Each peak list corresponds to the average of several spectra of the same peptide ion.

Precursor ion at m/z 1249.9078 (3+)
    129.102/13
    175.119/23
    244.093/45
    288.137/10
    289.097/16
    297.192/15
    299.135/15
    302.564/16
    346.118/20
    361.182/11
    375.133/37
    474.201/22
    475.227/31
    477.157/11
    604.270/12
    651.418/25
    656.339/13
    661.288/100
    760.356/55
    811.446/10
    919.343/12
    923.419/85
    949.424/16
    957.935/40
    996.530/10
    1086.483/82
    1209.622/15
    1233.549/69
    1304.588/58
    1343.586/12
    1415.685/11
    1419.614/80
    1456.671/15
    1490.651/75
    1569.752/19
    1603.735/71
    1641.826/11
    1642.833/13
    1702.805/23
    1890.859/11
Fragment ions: 175.119: y1+; 361.182: y3+; 475.227: y4+; 604.270: y5+; 661.288: y6+; 760.356: y7+; 923.419: y8+; 1086.483: y9+; 1233.549: y10+; 1304.588: y11+; 1419.614: y12+; 1490.651: y13+; 1603.735: y14+; 1702.805: y15+; 1890.859: y17+; 244.093: b3+; 375.133: b4+; 474.201: b5+; 919.343: b9+; 1343.586: b13+; 1456.671: b14+; 1569.752: b15+; 957.935: b18++; 949.424: b18-NH3++; 288.137: internal GMV; 289.097: internal C[Carbamidomethyl]Q; 297.192: internal PAK; 346.118: internal C[Carbamidomethyl]QG; 477.157: internal C[Carbamidomethyl]QGM; 651.418: internal PAKQLL
Possible identities:
1) DAGMVNSDEPAKQLLC[Carbamidomethyl]QGMVLADAFYYVGENGER | 0.99
Modifications: carbamidomethylation on C16 | Molecular formula: C160H247N43O55S3 | Calculated monoisotopic mass: 3746.7015 Da | Explained intensity: 90% | Bonds covered: 23 of 33 | Protein: Leucine--tRNA ligase (leuS, P07813) | Location: 550-583 | Species: Escherichia coli | Residues whose order the peaks leave open: D1-G3, N6-E9, P10-Q13, C16-Q17, G32-E33

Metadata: The sample originates from Escherichia coli. Precursors were fragmented using HCD.